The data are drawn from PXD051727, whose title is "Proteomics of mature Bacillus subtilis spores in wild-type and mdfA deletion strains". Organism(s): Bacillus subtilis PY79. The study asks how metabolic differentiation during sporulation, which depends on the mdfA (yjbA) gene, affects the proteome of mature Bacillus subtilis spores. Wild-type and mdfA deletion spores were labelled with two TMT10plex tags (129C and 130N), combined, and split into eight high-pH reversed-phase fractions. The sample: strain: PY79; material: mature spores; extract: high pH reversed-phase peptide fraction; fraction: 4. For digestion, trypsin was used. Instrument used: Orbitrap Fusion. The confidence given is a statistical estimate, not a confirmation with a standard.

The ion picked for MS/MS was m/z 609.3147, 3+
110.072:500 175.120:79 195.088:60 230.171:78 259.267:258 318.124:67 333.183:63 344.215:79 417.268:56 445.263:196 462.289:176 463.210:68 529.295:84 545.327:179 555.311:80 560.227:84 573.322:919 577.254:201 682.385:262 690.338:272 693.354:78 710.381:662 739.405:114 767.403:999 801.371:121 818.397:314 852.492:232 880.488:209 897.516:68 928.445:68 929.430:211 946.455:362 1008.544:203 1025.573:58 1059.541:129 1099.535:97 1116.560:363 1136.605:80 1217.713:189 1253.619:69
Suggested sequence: [TMT6plex]-NTQHGLQQLNQC[Carbamidomethyl]R - 99%
Error: +0.4 ppm; Bonds covered: 11 of 12; From protein: Uncharacterized protein YxeD (yxeD, P54943); Residues: 3-15; Specificity: one end was not made by the enzyme
Annotation:
175.120 y1
463.210 y3
577.254 y4
690.338 y5
818.397 y6
946.455 y7
1059.541 y8
1116.560 y9
1253.619 y10
344.215 b1
445.263 b2
573.322 b3
710.381 b4
767.403 b5
880.488 b6
1008.544 b7
1136.605 b8
318.124 y2-NH3
560.227 y4-NH3
801.371 y6-NH3
929.430 y7-NH3
1099.535 y9-NH3
555.311 b3-H2O
693.354 b4-NH3
417.268 a2
545.327 a3
682.385 a4
739.405 a5
852.492 a6
195.088 int HG
110.072 immonium H
230.171 intact tag